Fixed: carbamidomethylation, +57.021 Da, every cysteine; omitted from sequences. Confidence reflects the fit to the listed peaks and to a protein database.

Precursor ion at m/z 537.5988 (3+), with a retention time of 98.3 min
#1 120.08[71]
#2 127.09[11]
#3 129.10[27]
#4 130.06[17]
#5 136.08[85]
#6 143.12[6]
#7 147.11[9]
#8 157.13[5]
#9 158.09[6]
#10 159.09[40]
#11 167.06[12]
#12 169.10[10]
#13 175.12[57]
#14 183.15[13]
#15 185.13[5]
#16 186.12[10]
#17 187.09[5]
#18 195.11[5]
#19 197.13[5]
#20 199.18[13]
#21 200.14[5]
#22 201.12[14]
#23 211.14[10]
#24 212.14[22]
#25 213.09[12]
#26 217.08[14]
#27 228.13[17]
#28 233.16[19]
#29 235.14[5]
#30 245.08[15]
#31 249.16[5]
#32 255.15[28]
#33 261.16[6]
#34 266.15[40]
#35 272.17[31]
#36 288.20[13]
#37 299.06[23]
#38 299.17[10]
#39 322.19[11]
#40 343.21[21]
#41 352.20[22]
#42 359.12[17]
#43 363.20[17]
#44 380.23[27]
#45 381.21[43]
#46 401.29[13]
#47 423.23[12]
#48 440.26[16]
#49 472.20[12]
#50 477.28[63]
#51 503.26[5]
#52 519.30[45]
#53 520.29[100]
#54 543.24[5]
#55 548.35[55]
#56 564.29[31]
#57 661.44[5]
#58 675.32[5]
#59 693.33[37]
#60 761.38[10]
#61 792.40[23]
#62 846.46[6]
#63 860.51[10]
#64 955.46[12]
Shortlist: {"DENLALYVENQFR": 0.99}
Elemental formula: C71H107N19O24 | Theoretical neutral mass: 1609.7736 Da | Precursor error: +0.6 ppm | Backbone bonds with an ion: 10 of 12 | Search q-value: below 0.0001 | Protein: Transferrin receptor protein 1 (TFRC, P02786) | Residues: 162-174 | Protein's organism: Homo sapiens | Measured neutral mass: 1609.775 Da | Residues whose order the peaks leave open: D1-E2, N10-Q11
Interpreted peaks:
#1 120.08[71] "immonium F"
#2 127.09[11] "unassigned"
#3 129.10[27] "unassigned"
#4 130.06[17] "unassigned"
#5 136.08[85] "immonium Y"
#6 143.12[6] "unassigned"
#7 147.11[9] "unassigned"
#8 157.13[5] "unassigned"
#9 158.09[6] "y1-NH3+"
#10 159.09[40] "unassigned"
#11 167.06[12] "unassigned"
#12 169.10[10] "unassigned"
#13 175.12[57] "y1+"
#14 183.15[13] "unassigned"
#15 185.13[5] "unassigned"
#16 186.12[10] "unassigned"
#17 187.09[5] "unassigned"
#18 195.11[5] "unassigned"
#19 197.13[5] "unassigned"
#20 199.18[13] "unassigned"
#21 200.14[5] "unassigned"
#22 201.12[14] "unassigned"
#23 211.14[10] "unassigned"
#24 212.14[22] "unassigned"
#25 213.09[12] "unassigned"
#26 217.08[14] "a2+"
#27 228.13[17] "unassigned"
#28 233.16[19] "unassigned"
#29 235.14[5] "unassigned"
#30 245.08[15] "b2+"
#31 249.16[5] "unassigned"
#32 255.15[28] "unassigned"
#33 261.16[6] "unassigned"
#34 266.15[40] "unassigned"
#35 272.17[31] "unassigned"
#36 288.20[13] "unassigned"
#37 299.06[23] "unassigned"
#38 299.17[10] "NLA internal"
#39 322.19[11] "y2+"
#40 343.21[21] "unassigned"
#41 352.20[22] "unassigned"
#42 359.12[17] "b3+"
#43 363.20[17] "unassigned"
#44 380.23[27] "unassigned"
#45 381.21[43] "unassigned"
#46 401.29[13] "unassigned"
#47 423.23[12] "unassigned"
#48 440.26[16] "unassigned"
#49 472.20[12] "b4+"
#50 477.28[63] "unassigned"
#51 503.26[5] "unassigned"
#52 519.30[45] "unassigned"
#53 520.29[100] "unassigned"
#54 543.24[5] "b5+"
#55 548.35[55] "unassigned"
#56 564.29[31] "y4+"
#57 661.44[5] "unassigned"
#58 675.32[5] "y5-H2O+"
#59 693.33[37] "y5+"
#60 761.38[10] "unassigned"
#61 792.40[23] "y6+"
#62 846.46[6] "unassigned"
#63 860.51[10] "unassigned"
#64 955.46[12] "y7+"

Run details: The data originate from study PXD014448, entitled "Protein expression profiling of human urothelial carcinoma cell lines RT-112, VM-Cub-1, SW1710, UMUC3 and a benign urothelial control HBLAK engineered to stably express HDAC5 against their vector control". The material is from Homo sapiens. Experimental condition: strain: UM-UC-3; material: cultured cells; genotype: HDAC5 overexpression (lentiviral); health: urothelial carcinoma; medium: DMEM GlutaMAX with 10% fetal calf serum. Proteolytic enzyme: trypsin. Acquired on Q Exactive with HCD.